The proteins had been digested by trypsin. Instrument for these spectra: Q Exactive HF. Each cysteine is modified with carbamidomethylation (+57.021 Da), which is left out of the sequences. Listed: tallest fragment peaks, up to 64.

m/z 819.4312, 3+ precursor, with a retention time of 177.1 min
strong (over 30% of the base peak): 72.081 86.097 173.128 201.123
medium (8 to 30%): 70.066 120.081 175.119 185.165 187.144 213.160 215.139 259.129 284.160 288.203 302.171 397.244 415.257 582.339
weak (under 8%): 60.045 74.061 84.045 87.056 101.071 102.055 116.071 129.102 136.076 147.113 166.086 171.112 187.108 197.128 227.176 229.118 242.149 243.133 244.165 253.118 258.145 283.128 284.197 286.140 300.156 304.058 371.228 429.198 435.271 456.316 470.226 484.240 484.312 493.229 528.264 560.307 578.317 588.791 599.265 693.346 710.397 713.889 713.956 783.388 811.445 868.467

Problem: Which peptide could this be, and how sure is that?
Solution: TVTIYDPSAVEIADLGTQFFLR, 0.99

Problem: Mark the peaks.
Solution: Imm-S = 60.045 | Imm-P = 70.066 | Imm-V = 72.081 | a1 = 74.061 | Imm-E-H2O = 84.045 | Imm-L/I = 86.097 | Imm-Q = 101.071 | Imm-E = 102.055 | Imm-F = 120.081 | Imm-Y = 136.076 | AV internal = 171.112 | a2 = 173.128 | y1 = 175.119 | TI-CO internal = 187.144 | TI-H2O internal = 197.128 | b2 = 201.123 | TI internal = 215.139 | VE internal = 229.118 | EI internal = 243.133 | SAV internal = 258.145 | b3-H2O = 284.160 | DLG internal = 286.140 | y2 = 288.203 | AVE internal = 300.156 | b3 = 302.171 | b4-H2O = 397.244 | b4 = 415.257 | EIAD internal = 429.198 | y3 = 435.271 | PSAVE internal = 484.240 | TIYD internal = 493.229 | b5-H2O = 560.307 | b5 = 578.317 | y4 = 582.339 | b6 = 693.346 | y5 = 710.397 | y6 = 811.445 | y7 = 868.467

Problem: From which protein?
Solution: Ubiquitin-activating enzyme E1 1 (CNAG_00136, J9VE11), residues 64 to 85.

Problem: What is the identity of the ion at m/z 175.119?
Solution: mz=175.119; ion=y1; description=the last residue (R), charge 1+

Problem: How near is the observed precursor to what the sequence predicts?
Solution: +3.4 ppm, based on a calculated m/z of 819.4284.